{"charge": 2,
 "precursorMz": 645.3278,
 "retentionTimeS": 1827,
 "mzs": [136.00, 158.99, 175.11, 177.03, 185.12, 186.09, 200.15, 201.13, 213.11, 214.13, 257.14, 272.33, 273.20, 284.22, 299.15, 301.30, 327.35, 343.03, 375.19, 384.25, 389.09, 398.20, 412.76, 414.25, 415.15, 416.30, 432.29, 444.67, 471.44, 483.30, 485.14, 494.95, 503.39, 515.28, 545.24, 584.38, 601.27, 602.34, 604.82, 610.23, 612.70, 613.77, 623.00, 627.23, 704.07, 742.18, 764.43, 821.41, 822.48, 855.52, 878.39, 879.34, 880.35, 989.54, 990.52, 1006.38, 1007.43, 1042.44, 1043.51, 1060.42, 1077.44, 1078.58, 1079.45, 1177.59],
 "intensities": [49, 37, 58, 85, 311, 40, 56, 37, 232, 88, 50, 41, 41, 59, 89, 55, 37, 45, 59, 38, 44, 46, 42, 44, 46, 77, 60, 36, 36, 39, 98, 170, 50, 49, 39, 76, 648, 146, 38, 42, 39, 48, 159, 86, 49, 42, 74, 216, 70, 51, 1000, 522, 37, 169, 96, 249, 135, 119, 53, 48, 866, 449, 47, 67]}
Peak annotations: [(175.11, "y1 +R"), (375.19, "y3 +AE"), (601.27, "y5 +PE"), (764.43, "y6 +Y"), (821.41, "y7 +G"), (878.39, "y8 +G"), (1006.38, "y9 +Q"), (1077.44, "y10 +A"), (213.11, "b2 +IV"), (284.22, "b3 +A"), (494.95, "y9-H2O^2+"), (1060.42, "y10-NH3"), (185.12, "a2"), (384.25, "a4"), (136.00, "imm Y"), (602.34, "y5 iso1"), (822.48, "y7 iso1"), (879.34, "y8 iso1"), (1007.43, "y9 iso1"), (1078.58, "y10 iso1")]
Candidates:
1) IVAQGGYPEAER 0.99
Formula: C56H88N16O19 | Calculated monoisotopic mass: 1288.6412 Da | Mass error: -0.1 ppm | Bond coverage: 8 of 11 | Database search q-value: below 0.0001 | Neutral mass: 1288.641 Da | Residues whose order the peaks leave open: I1-V2, P8-E9, A10-E11

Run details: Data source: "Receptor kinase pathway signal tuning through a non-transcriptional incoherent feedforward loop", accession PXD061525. Sample species: Arabidopsis thaliana. Conditions of this sample: treatment: CLE45 peptide; material: roots; dose: 20 nM; time: 3 h treatment; extract: anti-GFP immunoprecipitate, gel lane 15-250 kDa. The digest was prepared with trypsin. Mass spectrometer used: Orbitrap Fusion. Low-resolution MS/MS; allow 0.5 m/z on fragment masses.